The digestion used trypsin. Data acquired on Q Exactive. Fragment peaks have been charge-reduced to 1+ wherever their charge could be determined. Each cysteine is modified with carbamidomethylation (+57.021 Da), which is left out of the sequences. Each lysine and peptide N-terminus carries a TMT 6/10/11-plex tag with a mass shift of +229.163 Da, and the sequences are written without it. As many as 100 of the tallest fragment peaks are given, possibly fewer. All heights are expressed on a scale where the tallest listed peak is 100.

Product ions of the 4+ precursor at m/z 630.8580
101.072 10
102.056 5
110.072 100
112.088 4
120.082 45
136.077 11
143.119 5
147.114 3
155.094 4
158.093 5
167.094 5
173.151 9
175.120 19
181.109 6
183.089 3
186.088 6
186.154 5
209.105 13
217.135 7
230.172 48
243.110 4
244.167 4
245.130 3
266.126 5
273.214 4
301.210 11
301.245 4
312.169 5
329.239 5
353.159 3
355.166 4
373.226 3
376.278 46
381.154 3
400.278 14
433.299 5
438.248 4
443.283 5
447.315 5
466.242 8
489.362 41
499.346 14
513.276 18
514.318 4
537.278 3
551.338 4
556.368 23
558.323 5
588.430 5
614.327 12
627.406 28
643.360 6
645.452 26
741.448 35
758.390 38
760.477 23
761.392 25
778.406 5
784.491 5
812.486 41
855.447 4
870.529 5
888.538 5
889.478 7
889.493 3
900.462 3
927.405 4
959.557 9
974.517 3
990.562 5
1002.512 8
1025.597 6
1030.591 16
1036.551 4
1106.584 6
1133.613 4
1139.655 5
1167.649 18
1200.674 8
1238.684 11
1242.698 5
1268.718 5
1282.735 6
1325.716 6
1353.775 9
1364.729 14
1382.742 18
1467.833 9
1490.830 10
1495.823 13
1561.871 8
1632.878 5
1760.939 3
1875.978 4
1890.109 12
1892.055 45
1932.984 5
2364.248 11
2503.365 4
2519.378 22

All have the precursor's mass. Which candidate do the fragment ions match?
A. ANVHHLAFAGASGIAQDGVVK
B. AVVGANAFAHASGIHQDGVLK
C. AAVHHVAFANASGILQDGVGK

Answer: B (AVVGANAFAHASGIHQDGVLK). Per candidate, the matched b and y ions number 3 for A, 29 for B and 4 for C.

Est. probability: 99%
Fragment annotation: 110.07 imm H, 230.17 intact tag, 376.28 y1, 120.08 imm F, 812.49 b7, 489.36 y2, 741.45 b6, 627.41 b5, 645.45 y4, 760.48 y5, 556.37 b4, 1382.74 b13, 1167.65 b10, 1030.59 b9, 1364.73 b13-H2O, 400.28 b2, 499.35 b3, 209.11 int(AH), 1495.82 b14, 1238.68 b11, 301.21 b1, 101.07 imm Q, 1490.83 y12, 959.56 b8, 1353.78 y11, 1467.83 a14, 1561.87 y13, 1282.74 y10, 1325.72 b12, 186.09 int(AN), 181.11 int(AH-CO), 1025.60 y7, 158.09 int(AN-CO), 888.54 y6, 1139.66 a10, 1932.98 b18, 266.13 int(HQ), 588.43 y3, 1632.88 b15, 784.49 a7, 870.53 y6-H2O, 273.21 a1, 1875.98 b17, 243.11 int(GAN), 1760.94 b16, 381.15 int(HQD), 353.16 int(HASG), 974.52 y17-NH3^2